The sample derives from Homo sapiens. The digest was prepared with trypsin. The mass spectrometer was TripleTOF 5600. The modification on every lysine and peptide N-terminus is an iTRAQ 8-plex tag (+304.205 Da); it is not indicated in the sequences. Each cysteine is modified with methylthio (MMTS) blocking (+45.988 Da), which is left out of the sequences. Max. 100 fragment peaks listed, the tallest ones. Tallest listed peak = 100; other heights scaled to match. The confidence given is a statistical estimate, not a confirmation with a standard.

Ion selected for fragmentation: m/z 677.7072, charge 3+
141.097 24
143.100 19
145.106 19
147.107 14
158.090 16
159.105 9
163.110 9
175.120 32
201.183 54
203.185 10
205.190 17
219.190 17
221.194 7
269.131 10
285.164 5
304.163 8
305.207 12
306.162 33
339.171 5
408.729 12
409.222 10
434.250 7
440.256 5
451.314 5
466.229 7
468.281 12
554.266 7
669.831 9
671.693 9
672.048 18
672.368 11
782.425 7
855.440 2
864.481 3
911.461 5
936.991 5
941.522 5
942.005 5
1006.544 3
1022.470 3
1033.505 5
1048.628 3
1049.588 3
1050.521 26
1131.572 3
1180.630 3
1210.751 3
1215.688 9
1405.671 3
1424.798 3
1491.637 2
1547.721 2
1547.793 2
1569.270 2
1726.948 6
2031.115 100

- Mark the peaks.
  175.12 -> y_1 +R, 304.16 -> y_2 +E, 466.23 -> y_7(2+), 782.43 -> y_10(2+) +KAE, 468.28 -> b_1 +Y, 1215.69 -> b_5, 864.48 -> b_9(2+), 158.09 -> y_1-NH3, 2031.12 -> precursor

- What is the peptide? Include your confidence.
  YKAEDEVQRER, very high